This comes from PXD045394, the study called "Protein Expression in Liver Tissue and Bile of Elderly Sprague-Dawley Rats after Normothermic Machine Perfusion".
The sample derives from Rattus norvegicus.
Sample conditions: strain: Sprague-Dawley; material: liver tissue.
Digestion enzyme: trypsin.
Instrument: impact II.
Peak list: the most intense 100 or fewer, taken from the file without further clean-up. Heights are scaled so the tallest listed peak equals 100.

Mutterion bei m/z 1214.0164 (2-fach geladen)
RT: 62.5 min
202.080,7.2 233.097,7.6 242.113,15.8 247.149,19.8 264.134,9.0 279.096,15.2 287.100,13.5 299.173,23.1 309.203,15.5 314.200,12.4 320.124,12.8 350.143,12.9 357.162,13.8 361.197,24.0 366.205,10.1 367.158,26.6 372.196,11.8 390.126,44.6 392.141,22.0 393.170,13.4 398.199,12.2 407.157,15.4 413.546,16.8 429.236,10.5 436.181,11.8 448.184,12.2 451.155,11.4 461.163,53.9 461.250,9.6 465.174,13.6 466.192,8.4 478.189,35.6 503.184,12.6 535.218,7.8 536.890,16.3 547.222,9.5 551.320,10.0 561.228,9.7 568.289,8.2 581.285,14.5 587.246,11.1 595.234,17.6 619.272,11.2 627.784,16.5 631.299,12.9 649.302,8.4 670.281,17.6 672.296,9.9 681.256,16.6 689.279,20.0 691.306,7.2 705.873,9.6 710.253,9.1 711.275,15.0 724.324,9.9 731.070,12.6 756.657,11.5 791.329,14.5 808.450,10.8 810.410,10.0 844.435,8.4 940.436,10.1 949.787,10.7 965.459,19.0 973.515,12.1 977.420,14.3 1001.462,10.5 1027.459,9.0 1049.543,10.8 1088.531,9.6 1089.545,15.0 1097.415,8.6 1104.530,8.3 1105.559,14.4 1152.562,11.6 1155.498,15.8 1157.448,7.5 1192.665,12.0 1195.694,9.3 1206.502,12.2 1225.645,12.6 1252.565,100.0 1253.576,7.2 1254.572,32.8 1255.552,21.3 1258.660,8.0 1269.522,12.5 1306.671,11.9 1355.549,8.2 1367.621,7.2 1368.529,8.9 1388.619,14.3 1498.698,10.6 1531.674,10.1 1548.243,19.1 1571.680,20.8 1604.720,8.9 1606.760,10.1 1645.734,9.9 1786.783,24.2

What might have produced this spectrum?
QYDAYGSAGFDPGASSSGQGYWR, 99%

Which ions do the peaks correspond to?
{"1252.565": "y12", "461.163": "b4-17", "390.126": "b3-17", "478.189": "b4", "1786.783": "y18", "361.197": "y2", "1571.680": "y15", "681.256": "b6-17", "1155.498": "y11", "407.157": "b3", "581.285": "y4", "320.124": "GFD internal", "940.436": "y8", "264.134": "a2", "1027.459": "y9", "1157.448": "b11-18", "1253.576": "y12 iso1", "1367.621": "y13"}

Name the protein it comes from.
DnaJ homolog subfamily A member 3, mitochondrial (Dnaja3, A6K4R9), residues 153 to 175 (other genes whose proteins hold it: 1).